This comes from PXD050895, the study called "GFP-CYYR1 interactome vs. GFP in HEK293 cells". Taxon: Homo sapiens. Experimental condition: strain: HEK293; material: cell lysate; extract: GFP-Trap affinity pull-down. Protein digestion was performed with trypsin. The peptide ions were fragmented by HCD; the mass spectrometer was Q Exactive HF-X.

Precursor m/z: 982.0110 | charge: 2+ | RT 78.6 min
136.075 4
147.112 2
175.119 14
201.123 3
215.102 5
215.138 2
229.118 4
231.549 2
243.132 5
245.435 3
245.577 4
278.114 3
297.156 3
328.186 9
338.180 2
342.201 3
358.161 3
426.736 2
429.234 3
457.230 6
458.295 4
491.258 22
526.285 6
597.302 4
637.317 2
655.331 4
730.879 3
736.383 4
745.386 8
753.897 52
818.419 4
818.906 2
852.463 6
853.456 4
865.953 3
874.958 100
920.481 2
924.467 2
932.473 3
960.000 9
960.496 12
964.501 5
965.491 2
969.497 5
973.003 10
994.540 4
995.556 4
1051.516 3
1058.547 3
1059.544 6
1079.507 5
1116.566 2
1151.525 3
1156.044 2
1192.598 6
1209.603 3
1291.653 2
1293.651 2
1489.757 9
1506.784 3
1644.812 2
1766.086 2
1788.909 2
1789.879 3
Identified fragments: 136.075 [imm Y], 175.119 [y1], 201.123 [internal TV], 215.102 [b2], 215.138 [internal LE-CO], 229.118 [internal DL], 243.132 [internal LE], 328.186 [b3], 338.180 [y2], 358.161 [internal DLE], 429.234 [a4], 457.230 [b4], 491.258 [y8++], 526.285 [internal PTVID], 597.302 [y5], 637.317 [b6-H2O], 655.331 [b6], 736.383 [b7-H2O], 745.386 [y13-NH3++], 753.897 [y13++], 818.419 [y14++], 852.463 [y7], 865.953 [y15-H2O++], 874.958 [y15++], 932.473 [y16++], 964.501 [b9-H2O], 973.003 [p-H2O++], 1079.507 [y9-NH3], 1192.598 [b11-H2O], 1209.603 [y10], 1291.653 [y11-NH3], 1489.757 [y13-NH3], 1506.784 [y13], 1788.909 [b16]
ID: VDLEPTVIDEVRTGTYR (99%)
PTMs: none
Calculated mass: 1962.0058 Da
Precursor mass error: +0.8 ppm
Matched intensity: 76%
Bond coverage: 11 of 16
Precursor neutral mass: 1962.007 Da
Peptide ends: one end was not made by the enzyme